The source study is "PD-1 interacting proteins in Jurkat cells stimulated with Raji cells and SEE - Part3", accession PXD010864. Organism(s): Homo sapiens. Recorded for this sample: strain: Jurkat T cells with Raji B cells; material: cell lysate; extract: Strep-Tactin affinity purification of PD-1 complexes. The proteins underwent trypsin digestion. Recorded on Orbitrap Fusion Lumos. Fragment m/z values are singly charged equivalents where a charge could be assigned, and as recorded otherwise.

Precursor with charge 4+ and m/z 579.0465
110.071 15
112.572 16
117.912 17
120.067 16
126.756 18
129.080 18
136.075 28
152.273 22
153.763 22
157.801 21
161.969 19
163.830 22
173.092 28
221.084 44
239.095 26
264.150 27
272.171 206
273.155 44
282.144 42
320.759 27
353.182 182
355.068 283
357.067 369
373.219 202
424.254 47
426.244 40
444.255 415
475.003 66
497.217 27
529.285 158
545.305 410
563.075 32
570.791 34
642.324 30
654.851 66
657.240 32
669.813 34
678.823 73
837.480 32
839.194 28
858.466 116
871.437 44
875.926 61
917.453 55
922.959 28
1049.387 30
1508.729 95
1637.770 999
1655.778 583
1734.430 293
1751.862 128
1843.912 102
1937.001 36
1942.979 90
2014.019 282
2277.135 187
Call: EGLAVAEEALVDHVAELTATPR plus a sodium ion in place of a proton (+21.982 Da), site not determined - good
Measured neutral mass: 2312.157 Da
Labelled peaks: 272.17 (y2 +PR); 373.22 (y3 +T); 444.26 (y4 +A); 545.31 (y5 +T); 273.16 (y5++); 858.47 (y8 +AEL); 654.85 (y12++); 1843.91 (y17); 1942.98 (y18 +V); 2014.02 (y19 +A); 678.82 (b13++); 1655.78 (b16 +VAE); 426.24 (y4-H2O); 264.15 (y5-H2O++); 282.14 (b3-H2O); 353.18 (b4-H2O); 669.81 (b13-H2O++); 1508.73 (b15-H2O); 1637.77 (b16-H2O); 875.93 (b17-H2O++); 173.09 (int. TA); 110.07 (imm. H)